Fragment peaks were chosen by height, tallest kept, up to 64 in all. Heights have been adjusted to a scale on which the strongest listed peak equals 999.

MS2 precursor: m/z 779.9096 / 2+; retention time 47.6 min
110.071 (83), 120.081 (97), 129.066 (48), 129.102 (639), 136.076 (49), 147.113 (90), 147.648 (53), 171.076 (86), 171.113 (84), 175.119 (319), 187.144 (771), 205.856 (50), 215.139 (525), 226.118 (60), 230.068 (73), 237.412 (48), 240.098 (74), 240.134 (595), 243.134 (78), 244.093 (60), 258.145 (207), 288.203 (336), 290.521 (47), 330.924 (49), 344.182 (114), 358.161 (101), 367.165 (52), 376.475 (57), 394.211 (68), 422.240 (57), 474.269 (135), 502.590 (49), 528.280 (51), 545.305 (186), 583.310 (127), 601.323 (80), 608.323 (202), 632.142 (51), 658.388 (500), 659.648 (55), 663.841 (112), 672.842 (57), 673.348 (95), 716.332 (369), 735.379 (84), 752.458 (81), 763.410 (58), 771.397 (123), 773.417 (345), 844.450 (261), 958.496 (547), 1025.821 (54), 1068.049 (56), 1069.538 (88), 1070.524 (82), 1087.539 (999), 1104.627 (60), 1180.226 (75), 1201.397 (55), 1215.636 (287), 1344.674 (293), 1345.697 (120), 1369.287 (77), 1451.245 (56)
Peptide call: TLEKENADLAGELR, probability 99%
Modifications: none; Monoisotopic mass: 1557.7999 Da; Residues the ladder does not order: T1-L2, G11-E12
Peak assignments: internal-AG at 129.07; y1 at 175.12; a2 at 187.14; b2 at 215.14; internal-EK-H2O at 240.13; internal-LE at 243.13; internal-EN at 244.09; internal-EK at 258.15; y2 at 288.20; b3 at 344.18; y4 at 474.27; y5-NH3 at 528.28; y5 at 545.31; b5-H2O at 583.31; b5 at 601.32; y11 2+ at 608.32; y6 at 658.39; y12-H2O 2+ at 663.84; y12 2+ at 672.84; p-NH3 2+ at 771.40; y7 at 773.42; y8 at 844.45; y9 at 958.50; y10-H2O at 1069.54; y10 at 1087.54; y11 at 1215.64; y12 at 1344.67

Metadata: Origin (species): Homo sapiens. Experimental condition: clinical group: histologically normal; time: adult; material: rectum; extract: SDS-PAGE gel protein fractionation; method: gel fractionation, LTQ Orbitrap Elite; fraction: 06. Fragmentation was carried out by HCD.